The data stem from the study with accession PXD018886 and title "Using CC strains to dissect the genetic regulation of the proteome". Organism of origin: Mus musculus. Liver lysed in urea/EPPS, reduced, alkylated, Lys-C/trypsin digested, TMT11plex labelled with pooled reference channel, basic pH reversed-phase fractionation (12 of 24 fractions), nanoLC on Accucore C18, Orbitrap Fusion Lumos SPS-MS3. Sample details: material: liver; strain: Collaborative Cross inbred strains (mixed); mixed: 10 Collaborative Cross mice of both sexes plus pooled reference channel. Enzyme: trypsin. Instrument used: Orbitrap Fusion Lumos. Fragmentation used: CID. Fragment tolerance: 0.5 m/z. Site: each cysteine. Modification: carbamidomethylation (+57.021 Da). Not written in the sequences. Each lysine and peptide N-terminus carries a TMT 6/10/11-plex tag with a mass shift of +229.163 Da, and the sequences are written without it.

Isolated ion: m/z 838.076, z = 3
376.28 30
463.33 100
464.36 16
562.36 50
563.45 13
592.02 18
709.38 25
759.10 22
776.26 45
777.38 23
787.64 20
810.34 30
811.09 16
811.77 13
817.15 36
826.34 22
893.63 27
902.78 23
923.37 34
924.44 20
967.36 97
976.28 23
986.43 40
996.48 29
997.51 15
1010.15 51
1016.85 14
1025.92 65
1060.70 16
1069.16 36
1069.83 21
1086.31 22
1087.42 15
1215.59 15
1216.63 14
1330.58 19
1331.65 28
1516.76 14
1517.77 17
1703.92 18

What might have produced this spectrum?
#1 GDQFVFYEDWGETM[+15.9949]VSK	very high, 99%

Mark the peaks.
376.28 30 y(1)
463.33 100 y(2)
464.36 16 y(2) isotope
562.36 50 y(3)
563.45 13 y(3) isotope
592.02 18 y(8)²⁺
709.38 25 y(4)
759.10 22 b(10)²⁺
776.26 45 b(5)
777.38 23 b(5) isotope
787.64 20 b(11)²⁺
810.34 30 y(5)
811.09 16 ?
811.77 13 ?
817.15 36 ?
826.34 22 ?
893.63 27 b(13)-H2O²⁺
902.78 23 b(13)²⁺
923.37 34 b(6)
924.44 20 b(6) isotope
967.36 97 ?
976.28 23 b(14)²⁺
986.43 40 ?
996.48 29 y(7)
997.51 15 y(7) isotope
1010.15 51 ?
1016.85 14 ?
1025.92 65 b(15)²⁺
1060.70 16 ?
1069.16 36 b(16)²⁺
1069.83 21 ?
1086.31 22 b(7)
1087.42 15 b(7) isotope
1215.59 15 b(8)
1216.63 14 b(8) isotope
1330.58 19 b(9)
1331.65 28 ?
1516.76 14 b(10)
1517.77 17 ?
1703.92 18 ?

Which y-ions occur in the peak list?
y1, y2, y3, y4, y5, y7 and y8.

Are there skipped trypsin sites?
Missed sites: 0.

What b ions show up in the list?
b5, b6, b7, b8, b9, b10, b11, b13, b14, b15 and b16.